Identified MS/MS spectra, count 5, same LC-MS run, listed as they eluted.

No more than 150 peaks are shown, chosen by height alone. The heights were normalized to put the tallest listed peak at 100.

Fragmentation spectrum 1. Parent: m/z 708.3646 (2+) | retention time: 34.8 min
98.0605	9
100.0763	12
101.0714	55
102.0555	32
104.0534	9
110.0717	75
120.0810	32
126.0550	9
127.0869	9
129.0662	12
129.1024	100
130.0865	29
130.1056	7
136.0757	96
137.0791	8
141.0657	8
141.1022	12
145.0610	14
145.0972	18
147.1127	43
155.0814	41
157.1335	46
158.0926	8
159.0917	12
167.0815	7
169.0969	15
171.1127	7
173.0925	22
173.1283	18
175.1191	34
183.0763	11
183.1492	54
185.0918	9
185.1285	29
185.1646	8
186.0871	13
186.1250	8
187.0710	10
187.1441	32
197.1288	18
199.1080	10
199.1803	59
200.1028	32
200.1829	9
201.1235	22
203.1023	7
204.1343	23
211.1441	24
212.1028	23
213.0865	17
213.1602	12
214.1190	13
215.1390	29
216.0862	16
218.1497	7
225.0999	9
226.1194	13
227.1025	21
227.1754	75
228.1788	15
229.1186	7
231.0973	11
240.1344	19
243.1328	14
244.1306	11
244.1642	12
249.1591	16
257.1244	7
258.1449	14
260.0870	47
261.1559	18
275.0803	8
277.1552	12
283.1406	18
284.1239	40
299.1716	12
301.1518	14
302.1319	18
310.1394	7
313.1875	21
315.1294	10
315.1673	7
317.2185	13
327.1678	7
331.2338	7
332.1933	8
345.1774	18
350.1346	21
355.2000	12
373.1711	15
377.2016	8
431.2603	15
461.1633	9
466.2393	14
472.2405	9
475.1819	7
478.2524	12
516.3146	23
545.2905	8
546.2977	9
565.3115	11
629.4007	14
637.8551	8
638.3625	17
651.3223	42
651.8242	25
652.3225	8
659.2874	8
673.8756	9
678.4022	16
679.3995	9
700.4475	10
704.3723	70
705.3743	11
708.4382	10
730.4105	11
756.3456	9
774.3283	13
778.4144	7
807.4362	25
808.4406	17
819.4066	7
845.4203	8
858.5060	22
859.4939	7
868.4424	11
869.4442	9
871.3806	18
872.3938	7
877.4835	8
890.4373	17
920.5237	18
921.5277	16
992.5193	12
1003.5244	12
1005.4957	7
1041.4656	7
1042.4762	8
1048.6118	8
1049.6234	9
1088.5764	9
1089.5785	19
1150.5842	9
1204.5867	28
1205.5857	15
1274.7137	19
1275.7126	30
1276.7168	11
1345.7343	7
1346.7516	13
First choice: LPPDFDALDVANK selected as M+1
Confidence: 90%
Interpreted peaks: 120.0810: imm F | 129.1024: y1-H2O | 130.0865: y1-NH3 | 130.1056: y1-H2O iso1 | 147.1127: y1 | 183.1492: a2 | 211.1441: b2 | 244.1306: y2-NH3 | 261.1559: y2 | 315.1673: y3-NH3 | 332.1933: y3 | 431.2603: y4 | 651.3223: y12^2+ | 651.8242: y12^2+ iso1 | 652.3225: y12^2+ iso2 | 730.4105: y7 | 1204.5867: y11 | 1205.5857: y11 iso1
Probably co-isolated: VNSLLADPEFVGR (2+), giving 175.1191: y1 | 214.1190: b2 | 301.1518: b3 | 704.3723: y6 | 890.4373: y8 | 1003.5244: y9

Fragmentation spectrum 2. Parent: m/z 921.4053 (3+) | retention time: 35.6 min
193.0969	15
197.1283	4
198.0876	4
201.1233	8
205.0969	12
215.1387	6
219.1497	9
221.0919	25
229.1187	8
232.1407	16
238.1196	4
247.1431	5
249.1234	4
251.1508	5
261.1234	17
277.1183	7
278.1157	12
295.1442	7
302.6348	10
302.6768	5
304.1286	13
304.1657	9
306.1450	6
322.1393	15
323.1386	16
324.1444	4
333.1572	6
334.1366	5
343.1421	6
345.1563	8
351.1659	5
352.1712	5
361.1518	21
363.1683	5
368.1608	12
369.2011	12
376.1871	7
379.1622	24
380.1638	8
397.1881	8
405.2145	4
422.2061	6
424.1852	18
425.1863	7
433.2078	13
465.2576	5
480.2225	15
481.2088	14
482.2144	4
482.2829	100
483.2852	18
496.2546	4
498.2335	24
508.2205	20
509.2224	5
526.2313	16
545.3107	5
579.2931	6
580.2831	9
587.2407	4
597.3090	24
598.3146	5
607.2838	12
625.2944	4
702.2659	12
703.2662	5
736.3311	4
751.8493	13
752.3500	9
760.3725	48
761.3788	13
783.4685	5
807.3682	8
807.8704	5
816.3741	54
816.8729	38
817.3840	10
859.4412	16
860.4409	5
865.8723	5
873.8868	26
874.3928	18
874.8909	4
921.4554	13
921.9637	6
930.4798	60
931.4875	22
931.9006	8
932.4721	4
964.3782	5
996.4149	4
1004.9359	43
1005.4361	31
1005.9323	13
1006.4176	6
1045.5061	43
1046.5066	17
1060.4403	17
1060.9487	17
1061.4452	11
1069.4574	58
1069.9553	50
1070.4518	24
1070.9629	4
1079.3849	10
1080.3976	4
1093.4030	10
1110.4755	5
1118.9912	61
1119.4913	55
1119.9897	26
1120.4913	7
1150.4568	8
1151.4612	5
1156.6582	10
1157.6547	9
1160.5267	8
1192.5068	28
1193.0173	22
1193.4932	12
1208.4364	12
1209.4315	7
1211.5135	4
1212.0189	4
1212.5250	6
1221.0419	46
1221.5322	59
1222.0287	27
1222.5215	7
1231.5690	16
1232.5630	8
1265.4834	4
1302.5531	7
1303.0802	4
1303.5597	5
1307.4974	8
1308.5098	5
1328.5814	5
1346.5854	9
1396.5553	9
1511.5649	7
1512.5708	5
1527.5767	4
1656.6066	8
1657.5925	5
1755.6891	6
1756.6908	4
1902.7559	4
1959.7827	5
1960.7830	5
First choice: TGYGFVEFDDERDADDAVYDLHGR
Confidence: 99%
Interpreted peaks: 193.0969: int. GY-CO | 201.1233: int. VE-CO | 205.0969: int. GF | 219.1497: int. FV-CO | 221.0919: int. GY | 229.1187: int. VE | 232.1407: y2 | 247.1431: int. FV | 249.1234: int. EF-CO | 251.1508: int. LH | 277.1183: int. EF | 278.1157: int. GYG | 304.1286: b3-H2O | 304.1657: int. GFV | 322.1393: b3 | 351.1659: a4 | 361.1518: b4-H2O | 368.1608: int. YGF | 369.2011: y3 | 376.1871: int. FVE | 379.1622: b4 | 380.1638: b4 iso1 | 433.2078: int. GFVE | 465.2576: y4-NH3 | 482.2829: y4 | 483.2852: y4 iso1 | 498.2335: a5 | 508.2205: b5-H2O | 509.2224: b5-H2O iso1 | 526.2313: b5 | 579.2931: y5-H2O | 580.2831: y5-NH3 | 597.3090: y5 | 598.3146: y5 iso1 | 607.2838: b6-H2O | 625.2944: b6 | 736.3311: b7-H2O | 751.8493: y13^2+ | 752.3500: y13^2+ iso1 | 760.3725: y6 | 761.3788: y6 iso1 | 807.3682: y14-H2O^2+ | 807.8704: y14-H2O^2+ iso1 | 816.3741: y14^2+ | 816.8729: y14^2+ iso1 | 859.4412: y7 | 860.4409: y7 iso1 | 873.8868: y15^2+ | 874.3928: y15^2+ iso1 | 874.8909: y15^2+ iso2 | 930.4798: y8 | 931.4875: y8 iso1 | 996.4149: y17-NH3^2+ | 1004.9359: y17^2+ | 1005.4361: y17^2+ iso1 | 1005.9323: y17^2+ iso2 | 1045.5061: y9 | 1046.5066: y9 iso1 | 1060.4403: y18-H2O^2+ | 1060.9487: y18-H2O^2+ iso1 | 1061.4452: y18-H2O^2+ iso2 | 1069.4574: y18^2+ | 1069.9553: y18^2+ iso1 | 1070.4518: y18^2+ iso2 | 1070.9629: y18^2+ iso3 | 1110.4755: y19-NH3^2+ | 1118.9912: y19^2+ | 1119.4913: y19^2+ iso1 | 1119.9897: y19^2+ iso2 | 1120.4913: y19^2+ iso3 | 1160.5267: y10 | 1221.0419: y21^2+ | 1231.5690: y11 | 1232.5630: y11 iso1 | 1302.5531: y22^2+ | 1328.5814: y12-H2O | 1346.5854: y12

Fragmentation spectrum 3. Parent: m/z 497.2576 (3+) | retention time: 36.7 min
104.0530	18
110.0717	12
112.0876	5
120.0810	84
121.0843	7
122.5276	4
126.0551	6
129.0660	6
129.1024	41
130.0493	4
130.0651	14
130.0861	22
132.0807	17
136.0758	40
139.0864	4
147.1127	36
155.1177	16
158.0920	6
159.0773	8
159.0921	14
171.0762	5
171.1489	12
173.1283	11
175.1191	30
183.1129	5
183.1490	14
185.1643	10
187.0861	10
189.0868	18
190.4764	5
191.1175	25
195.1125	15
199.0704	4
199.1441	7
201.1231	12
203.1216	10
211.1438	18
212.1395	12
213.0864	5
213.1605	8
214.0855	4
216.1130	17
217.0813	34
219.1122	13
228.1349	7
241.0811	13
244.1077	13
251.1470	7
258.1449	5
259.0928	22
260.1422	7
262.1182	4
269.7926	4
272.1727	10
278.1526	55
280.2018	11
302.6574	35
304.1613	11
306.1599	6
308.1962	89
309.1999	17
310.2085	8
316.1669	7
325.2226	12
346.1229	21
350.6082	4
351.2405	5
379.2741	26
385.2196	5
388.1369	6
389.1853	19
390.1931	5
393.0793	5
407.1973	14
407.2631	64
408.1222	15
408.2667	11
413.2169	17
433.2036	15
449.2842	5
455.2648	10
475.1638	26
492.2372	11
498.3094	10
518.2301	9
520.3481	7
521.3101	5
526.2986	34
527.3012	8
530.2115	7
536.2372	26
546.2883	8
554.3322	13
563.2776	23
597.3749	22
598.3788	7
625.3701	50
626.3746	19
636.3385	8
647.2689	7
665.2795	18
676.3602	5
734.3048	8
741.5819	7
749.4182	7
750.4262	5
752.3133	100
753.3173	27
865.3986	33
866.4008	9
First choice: FAPPLVISEEEMK
Confidence: 99%
Interpreted peaks: 104.0530: imm M | 120.0810: imm F | 121.0843: imm F iso1 | 129.1024: y1-H2O | 130.0861: y1-NH3 | 147.1127: y1 | 191.1175: a2 | 219.1122: b2 | 260.1422: y2-H2O | 278.1526: y2 | 308.1962: int. PPL | 309.1999: int. PPL iso1 | 316.1669: b3 | 346.1229: int. SEE | 388.1369: int. EEE | 389.1853: y3-H2O | 407.1973: y3 | 407.2631: int. PPLV | 408.2667: int. PPLV iso1 | 413.2169: b4 | 433.2036: y7^2+ | 475.1638: int. SEEE | 498.3094: a5 | 518.2301: y4-H2O | 520.3481: int. PPLVI | 526.2986: b5 | 527.3012: b5 iso1 | 536.2372: y4 | 597.3749: a6 | 598.3788: a6 iso1 | 625.3701: b6 | 626.3746: b6 iso1 | 636.3385: y11^2+ | 647.2689: y5-H2O | 665.2795: y5 | 734.3048: y6-H2O | 752.3133: y6 | 753.3173: y6 iso1 | 865.3986: y7 | 866.4008: y7 iso1

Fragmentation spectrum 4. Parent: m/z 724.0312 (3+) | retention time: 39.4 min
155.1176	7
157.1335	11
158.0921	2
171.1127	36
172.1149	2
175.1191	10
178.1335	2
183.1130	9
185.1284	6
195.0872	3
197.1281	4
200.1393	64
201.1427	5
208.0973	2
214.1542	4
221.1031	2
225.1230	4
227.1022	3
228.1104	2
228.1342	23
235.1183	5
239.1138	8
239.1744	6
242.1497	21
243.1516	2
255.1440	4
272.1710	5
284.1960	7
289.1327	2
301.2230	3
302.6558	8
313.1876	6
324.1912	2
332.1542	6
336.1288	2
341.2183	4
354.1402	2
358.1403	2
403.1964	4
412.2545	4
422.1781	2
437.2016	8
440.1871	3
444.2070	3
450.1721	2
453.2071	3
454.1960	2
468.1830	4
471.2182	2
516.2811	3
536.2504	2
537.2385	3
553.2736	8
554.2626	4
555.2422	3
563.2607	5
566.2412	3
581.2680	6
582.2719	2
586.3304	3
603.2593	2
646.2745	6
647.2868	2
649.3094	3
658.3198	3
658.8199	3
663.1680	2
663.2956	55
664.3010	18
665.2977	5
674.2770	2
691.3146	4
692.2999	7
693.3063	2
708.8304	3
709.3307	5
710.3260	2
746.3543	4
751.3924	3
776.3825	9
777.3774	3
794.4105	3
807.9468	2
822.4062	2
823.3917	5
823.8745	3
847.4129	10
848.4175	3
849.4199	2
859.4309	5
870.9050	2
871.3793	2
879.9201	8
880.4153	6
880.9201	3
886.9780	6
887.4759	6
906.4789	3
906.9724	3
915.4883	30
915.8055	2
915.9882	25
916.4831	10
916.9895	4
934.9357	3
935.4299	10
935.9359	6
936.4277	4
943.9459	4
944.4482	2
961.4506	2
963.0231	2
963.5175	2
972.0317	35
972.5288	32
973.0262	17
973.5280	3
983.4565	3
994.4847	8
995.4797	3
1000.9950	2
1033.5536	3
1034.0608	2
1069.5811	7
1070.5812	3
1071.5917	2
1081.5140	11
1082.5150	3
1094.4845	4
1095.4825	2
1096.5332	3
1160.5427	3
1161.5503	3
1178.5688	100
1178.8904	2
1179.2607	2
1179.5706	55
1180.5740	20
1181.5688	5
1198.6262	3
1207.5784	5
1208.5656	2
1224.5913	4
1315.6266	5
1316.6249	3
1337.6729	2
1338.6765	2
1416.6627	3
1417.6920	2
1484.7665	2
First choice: VAIQLNDTHPSFAIPEMMR
Confidence: 99%
Interpreted peaks: 157.1335: int. AI-CO | 158.0921: y1-NH3 | 171.1127: b2 | 172.1149: b2 iso1 | 175.1191: y1 | 185.1284: int. AI | 214.1542: int. IQ-CO | 221.1031: int. TH-H2O | 227.1022: int. PE | 235.1183: int. HP | 239.1138: int. TH | 242.1497: int. IQ | 243.1516: int. IQ iso1 | 284.1960: b3 | 289.1327: y2-NH3 | 313.1876: int. AIQ | 332.1542: y5^2+ | 336.1288: int. DTH-H2O | 354.1402: int. DTH | 358.1403: int. PEM | 403.1964: int. PSFA | 412.2545: b4 | 437.2016: y3 | 444.2070: int. LNDT | 468.1830: int. NDTH | 471.2182: int. QLND | 516.2811: int. PSFAI | 566.2412: y4 | 581.2680: y10-NH3^2+ | 646.2745: y5-NH3 | 649.3094: y11-H2O^2+ | 658.3198: y11^2+ | 658.8199: y11^2+ iso1 | 663.2956: y5 | 664.3010: y5 iso1 | 776.3825: y6 | 794.4105: b15-NH3^2+ | 847.4129: y7 | 848.4175: y7 iso1 | 849.4199: y7 iso2 | 870.9050: y15-H2O^2+ | 879.9201: y15^2+ | 880.4153: y15^2+ iso1 | 880.9201: y15^2+ iso2 | 934.9357: y16-H2O^2+ | 935.4299: y16-NH3^2+ | 935.9359: y16-NH3^2+ iso1 | 943.9459: y16^2+ | 944.4482: y16^2+ iso1 | 994.4847: y8 | 995.4797: y8 iso1 | 1081.5140: y9 | 1082.5150: y9 iso1 | 1160.5427: y10-H2O | 1161.5503: y10-H2O iso1 | 1178.5688: y10 | 1179.5706: y10 iso1 | 1180.5740: y10 iso2 | 1181.5688: y10 iso3 | 1315.6266: y11 | 1316.6249: y11 iso1 | 1416.6627: y12
Probably co-isolated: NIIGGTIFREPIIC[+57.0215]SNIPR (3+), giving 228.1342: b2 | 272.1710: y2 | 341.2183: b3 | 586.3304: y5 | 972.5288: y8 | 1069.5811: y9 | 1198.6262: y10

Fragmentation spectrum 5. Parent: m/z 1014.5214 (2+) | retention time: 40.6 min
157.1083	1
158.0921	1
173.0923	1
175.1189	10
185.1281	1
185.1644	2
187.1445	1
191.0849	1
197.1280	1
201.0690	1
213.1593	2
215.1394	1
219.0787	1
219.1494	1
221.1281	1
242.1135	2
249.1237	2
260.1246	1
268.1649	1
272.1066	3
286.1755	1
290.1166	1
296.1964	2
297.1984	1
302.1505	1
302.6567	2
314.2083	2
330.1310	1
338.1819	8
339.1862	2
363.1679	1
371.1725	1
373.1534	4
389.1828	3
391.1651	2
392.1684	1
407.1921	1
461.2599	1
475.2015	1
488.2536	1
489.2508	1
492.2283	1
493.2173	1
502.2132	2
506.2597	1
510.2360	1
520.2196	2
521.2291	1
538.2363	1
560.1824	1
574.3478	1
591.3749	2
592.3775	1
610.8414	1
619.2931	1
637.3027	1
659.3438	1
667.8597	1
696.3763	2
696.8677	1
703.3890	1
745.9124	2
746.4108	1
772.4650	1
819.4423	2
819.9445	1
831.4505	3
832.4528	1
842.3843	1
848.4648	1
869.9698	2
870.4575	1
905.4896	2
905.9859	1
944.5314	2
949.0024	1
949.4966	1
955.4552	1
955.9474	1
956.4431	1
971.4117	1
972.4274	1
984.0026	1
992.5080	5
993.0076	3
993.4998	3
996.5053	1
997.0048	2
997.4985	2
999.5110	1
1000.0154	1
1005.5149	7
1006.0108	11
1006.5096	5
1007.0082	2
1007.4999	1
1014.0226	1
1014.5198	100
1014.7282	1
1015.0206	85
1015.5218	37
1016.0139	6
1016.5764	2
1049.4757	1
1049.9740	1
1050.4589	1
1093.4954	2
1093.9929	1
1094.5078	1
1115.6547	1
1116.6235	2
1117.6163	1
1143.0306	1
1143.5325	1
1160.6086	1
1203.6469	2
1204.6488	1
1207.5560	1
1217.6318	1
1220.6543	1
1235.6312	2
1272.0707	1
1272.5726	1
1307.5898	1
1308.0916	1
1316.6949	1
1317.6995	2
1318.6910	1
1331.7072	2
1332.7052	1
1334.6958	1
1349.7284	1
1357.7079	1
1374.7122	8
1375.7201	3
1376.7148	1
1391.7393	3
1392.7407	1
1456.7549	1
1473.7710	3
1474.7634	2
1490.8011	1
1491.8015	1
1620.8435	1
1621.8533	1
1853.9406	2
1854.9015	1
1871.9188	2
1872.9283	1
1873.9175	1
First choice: MSATFVGNSTAIQELFRR
Confidence: 99%
Interpreted peaks: 157.1083: y1-H2O | 158.0921: y1-NH3 | 173.0923: int. AT | 175.1189: y1 | 185.1281: int. AI | 191.0849: a2 | 201.0690: b2-H2O | 219.0787: b2 | 221.1281: int. TF-CO | 242.1135: int. SAT-H2O | 249.1237: int. TF | 260.1246: int. SAT | 268.1649: int. TAI-H2O | 272.1066: b3-H2O | 286.1755: int. TAI | 290.1166: b3 | 363.1679: a4 | 373.1534: b4-H2O | 391.1651: b4 | 392.1684: b4 iso1 | 407.1921: int. SATF | 461.2599: y3-NH3 | 510.2360: a5 | 520.2196: b5-H2O | 538.2363: b5 | 574.3478: y4-NH3 | 591.3749: y4 | 592.3775: y4 iso1 | 610.8414: y10^2+ | 619.2931: b6-H2O | 637.3027: b6 | 659.3438: y11-NH3^2+ | 667.8597: y11^2+ | 696.3763: y12^2+ | 703.3890: y5-NH3 | 745.9124: y13^2+ | 746.4108: y13^2+ iso1 | 819.4423: y14^2+ | 819.9445: y14^2+ iso1 | 831.4505: y6-NH3 | 832.4528: y6-NH3 iso1 | 848.4648: y6 | 869.9698: y15^2+ | 905.4896: y16^2+ | 905.9859: y16^2+ iso1 | 944.5314: y7-NH3 | 949.0024: y17^2+ | 949.4966: y17^2+ iso1 | 1005.5149: parent-H2O^2+ | 1006.0108: parent-NH3^2+ | 1006.5096: parent-NH3^2+ iso1 | 1007.0082: parent-NH3^2+ iso2 | 1014.5198: parent^2+ | 1015.0206: parent^2+ iso1 | 1015.5218: parent^2+ iso2 | 1049.4757: b11-H2O | 1050.4589: b11-NH3 | 1115.6547: y9-H2O | 1116.6235: y9-NH3 | 1203.6469: y10-NH3 | 1204.6488: y10-NH3 iso1 | 1220.6543: y10 | 1316.6949: y11-H2O | 1317.6995: y11-NH3 | 1334.6958: y11 | 1374.7122: y12-NH3 | 1375.7201: y12-NH3 iso1 | 1376.7148: y12-NH3 iso2 | 1391.7393: y12 | 1392.7407: y12 iso1 | 1473.7710: y13-NH3 | 1474.7634: y13-NH3 iso1 | 1490.8011: y13 | 1491.8015: y13 iso1 | 1620.8435: y14-NH3 | 1621.8533: y14-NH3 iso1 | 1853.9406: b17

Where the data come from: Sample source (organism): Echinococcus multilocularis. Conditions of this sample: material: metacestode vesicle tissue; method: nanoLC C18, Q Exactive, data-dependent label-free. Proteolysis: trypsin. Ion dissociation was performed by HCD.